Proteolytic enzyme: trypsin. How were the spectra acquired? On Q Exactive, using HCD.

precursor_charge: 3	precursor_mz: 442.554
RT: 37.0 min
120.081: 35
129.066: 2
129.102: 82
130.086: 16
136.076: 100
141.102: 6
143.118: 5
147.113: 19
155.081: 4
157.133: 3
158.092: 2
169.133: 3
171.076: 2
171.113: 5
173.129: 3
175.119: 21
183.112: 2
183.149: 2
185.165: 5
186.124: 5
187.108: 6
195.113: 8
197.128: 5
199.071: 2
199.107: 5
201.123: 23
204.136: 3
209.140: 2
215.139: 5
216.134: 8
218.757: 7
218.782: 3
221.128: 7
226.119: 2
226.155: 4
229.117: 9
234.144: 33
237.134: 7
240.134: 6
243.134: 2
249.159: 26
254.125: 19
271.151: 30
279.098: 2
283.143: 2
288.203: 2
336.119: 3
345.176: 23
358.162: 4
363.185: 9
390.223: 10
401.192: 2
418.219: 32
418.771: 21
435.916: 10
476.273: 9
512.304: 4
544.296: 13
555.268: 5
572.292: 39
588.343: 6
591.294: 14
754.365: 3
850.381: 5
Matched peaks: 136.076: immonium Y; 129.102: y1-H2O; 572.292: b5; 120.081: immonium F; 234.144: y2; 418.219: b3; 271.151: b2; 345.176: y3-H2O; 201.123: int. DI-CO; 254.125: b2-NH3; 147.113: y1; 130.086: y1-NH3; 591.294: y5; 544.296: a5; 390.223: a3; 476.273: y4; 229.117: int. DI; 363.185: y3; 216.134: y2-H2O; 215.139: int. IE-CO; 850.381: b7; 555.268: b5-NH3; 155.081: int. PG; 358.162: int. DIE; 754.365: y6; 336.119: int. GYD; 279.098: int. YD; 243.134: int. IE; 401.192: b3-NH3
Match: NRFPGYDIESK, 99%
Modified residues: none | Elemental formula: C59H88N16O19 | Theoretical neutral mass: 1324.6412 Da | Matched intensity: 73% | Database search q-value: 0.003 | Peptide ends: one end was not made by the enzyme